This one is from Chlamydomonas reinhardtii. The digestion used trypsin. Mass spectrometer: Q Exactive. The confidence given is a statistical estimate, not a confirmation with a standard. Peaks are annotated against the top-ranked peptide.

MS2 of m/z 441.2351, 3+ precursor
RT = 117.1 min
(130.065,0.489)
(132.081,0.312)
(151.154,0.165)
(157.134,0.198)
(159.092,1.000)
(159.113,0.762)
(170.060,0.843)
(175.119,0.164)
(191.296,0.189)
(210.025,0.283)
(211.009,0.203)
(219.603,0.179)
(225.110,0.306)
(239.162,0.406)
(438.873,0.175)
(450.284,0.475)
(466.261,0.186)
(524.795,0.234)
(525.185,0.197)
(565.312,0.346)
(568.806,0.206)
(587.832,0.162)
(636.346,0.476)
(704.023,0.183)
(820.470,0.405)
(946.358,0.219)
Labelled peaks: [(175.119, "y1 +R"), (450.284, "y3 +KF"), (565.312, "y4 +D"), (636.346, "y5 +A"), (820.470, "y7 +AL"), (524.795, "y9^2+ +VE"), (159.092, "W immonium")]
Sequence: WSVEALADKFR (confidence 99%)
Calculated mass: 1320.6826 Da
Mass error: +0.6 ppm
Bond coverage: 6 of 10
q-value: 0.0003
Protein: Uncharacterized protein (CHLRE_06g254600v5, A0A2K3DM91)
Residues: 303-313
Taxon: Chlamydomonas reinhardtii
Observed mass: 1320.683 Da